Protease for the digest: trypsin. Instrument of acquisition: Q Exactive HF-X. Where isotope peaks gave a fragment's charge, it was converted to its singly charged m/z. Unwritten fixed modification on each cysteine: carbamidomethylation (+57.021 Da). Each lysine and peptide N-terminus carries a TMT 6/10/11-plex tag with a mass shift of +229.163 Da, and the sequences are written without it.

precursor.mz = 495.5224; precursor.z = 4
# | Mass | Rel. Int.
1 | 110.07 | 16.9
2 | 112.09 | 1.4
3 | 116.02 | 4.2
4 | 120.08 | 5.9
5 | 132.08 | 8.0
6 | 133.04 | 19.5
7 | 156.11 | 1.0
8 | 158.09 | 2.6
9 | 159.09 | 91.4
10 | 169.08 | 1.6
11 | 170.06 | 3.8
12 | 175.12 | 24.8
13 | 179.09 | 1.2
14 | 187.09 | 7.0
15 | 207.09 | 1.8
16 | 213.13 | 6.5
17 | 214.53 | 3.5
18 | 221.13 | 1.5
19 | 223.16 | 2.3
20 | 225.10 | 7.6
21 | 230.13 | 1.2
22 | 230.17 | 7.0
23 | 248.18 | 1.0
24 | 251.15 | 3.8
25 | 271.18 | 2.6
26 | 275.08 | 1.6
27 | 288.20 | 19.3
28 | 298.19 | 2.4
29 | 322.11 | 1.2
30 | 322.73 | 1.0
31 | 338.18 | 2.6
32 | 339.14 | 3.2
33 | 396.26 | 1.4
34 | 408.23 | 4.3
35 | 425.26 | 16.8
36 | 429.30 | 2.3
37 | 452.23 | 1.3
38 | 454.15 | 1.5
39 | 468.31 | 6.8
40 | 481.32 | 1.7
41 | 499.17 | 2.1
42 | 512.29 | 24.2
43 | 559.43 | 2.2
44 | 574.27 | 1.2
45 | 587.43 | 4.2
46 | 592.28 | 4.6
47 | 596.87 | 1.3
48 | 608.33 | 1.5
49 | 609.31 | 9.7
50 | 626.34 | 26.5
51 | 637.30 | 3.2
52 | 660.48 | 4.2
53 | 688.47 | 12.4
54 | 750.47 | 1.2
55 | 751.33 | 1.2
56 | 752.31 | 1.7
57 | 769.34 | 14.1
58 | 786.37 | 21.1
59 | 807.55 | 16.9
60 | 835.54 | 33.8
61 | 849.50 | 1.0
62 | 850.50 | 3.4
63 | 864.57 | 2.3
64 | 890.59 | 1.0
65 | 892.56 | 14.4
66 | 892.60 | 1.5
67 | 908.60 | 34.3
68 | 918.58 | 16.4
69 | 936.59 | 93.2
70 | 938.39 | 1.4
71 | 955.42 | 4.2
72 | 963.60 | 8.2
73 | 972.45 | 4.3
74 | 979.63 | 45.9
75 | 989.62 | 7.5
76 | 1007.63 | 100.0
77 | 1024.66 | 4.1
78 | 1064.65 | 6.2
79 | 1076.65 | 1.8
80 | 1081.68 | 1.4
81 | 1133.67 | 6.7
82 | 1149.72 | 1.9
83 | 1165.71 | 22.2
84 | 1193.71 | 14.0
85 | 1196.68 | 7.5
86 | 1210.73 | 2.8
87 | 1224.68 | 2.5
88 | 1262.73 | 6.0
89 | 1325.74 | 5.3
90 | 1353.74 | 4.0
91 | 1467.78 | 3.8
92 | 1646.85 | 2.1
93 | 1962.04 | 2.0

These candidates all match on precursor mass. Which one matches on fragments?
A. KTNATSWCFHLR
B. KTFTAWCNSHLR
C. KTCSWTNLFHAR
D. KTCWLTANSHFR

B, namely KTFTAWCNSHLR. Matching the b and y ions to the spectrum gives 6 for A, 16 for B, 3 for C and 4 for D.

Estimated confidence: 0.99
Identified fragments: 110.07 [immonium H], 112.09 [immonium R-NH3], 120.08 [immonium F], 133.04 [immonium C(cam)], 158.09 [y1-NH3], 159.09 [immonium W], 175.12 [y1], 207.09 [internal SH-H2O], 213.13 [y3²⁺], 223.16 [internal HL-CO], 225.10 [internal SH], 230.17 [whole tag], 251.15 [internal HL], 271.18 [y2-NH3], 275.08 [internal CN], 288.20 [y2], 338.18 [internal SHL], 339.14 [internal NSH], 408.23 [y3-NH3], 425.26 [y3], 452.23 [internal NSHL], 499.17 [internal CNSH], 512.29 [y4], 559.43 [a1], 587.43 [b1], 608.33 [y5-H2O], 609.31 [y5-NH3], 626.34 [y5], 637.30 [y10-H2O²⁺], 660.48 [a2], 688.47 [b2], 769.34 [y6-NH3], 786.37 [y6], 807.55 [a3], 835.54 [b3], 908.60 [a4], 918.58 [b4-H2O], 936.59 [b4], 955.42 [y7-NH3], 972.45 [y7], 979.63 [a5], 989.62 [b5-H2O], 1007.63 [b5], 1165.71 [a6], 1193.71 [b6], 1325.74 [a7], 1353.74 [b7], 1467.78 [b8]